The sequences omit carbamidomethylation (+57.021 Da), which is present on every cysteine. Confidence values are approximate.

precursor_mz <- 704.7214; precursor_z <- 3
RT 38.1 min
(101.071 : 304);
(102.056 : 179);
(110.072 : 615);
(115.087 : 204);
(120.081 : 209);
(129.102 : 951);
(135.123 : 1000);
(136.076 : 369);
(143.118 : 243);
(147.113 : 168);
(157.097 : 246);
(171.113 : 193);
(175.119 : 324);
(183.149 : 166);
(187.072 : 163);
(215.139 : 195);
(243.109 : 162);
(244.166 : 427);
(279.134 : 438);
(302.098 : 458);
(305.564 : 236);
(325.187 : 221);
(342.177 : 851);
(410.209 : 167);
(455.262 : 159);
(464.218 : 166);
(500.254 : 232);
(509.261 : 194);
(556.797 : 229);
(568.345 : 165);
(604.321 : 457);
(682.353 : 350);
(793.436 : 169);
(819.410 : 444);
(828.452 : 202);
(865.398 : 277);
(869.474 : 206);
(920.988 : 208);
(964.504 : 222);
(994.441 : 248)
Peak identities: Imm-E 102.056, Imm-H 110.072, b2-NH3^2+ 120.081, y1-H2O 129.102, y1 147.113, y2 244.166, internal PLN 325.187, b7^2+ 410.209, b9-H2O^2+ 500.254, b9^2+ 509.261, b10-H2O^2+ 556.797, y5 568.345, b6 682.353, b7 819.410, y8 869.474
Best candidate: RVAPEEHPTLLTEAPLNPK
Assignment confidence: 0.90
Modifications: none
Molecular formula: C94H154N26O29
Theoretical neutral mass: 2111.1375 Da
Precursor mass error: +2.3 ppm
Intensity explained: 38%
Bond coverage: 7 of 18
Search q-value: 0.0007
Termini: one end was not made by the enzyme
Order not shown by the fragments: R1-E6, P8-T9, T12-A14, P15-N17

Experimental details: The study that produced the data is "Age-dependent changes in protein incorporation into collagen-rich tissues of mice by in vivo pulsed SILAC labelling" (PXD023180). Taxonomy: Mus musculus. Conditions of this sample: treatment: pulsed SILAC heavy lysine diet. Digestion was done with trypsin. Fragmented using HCD.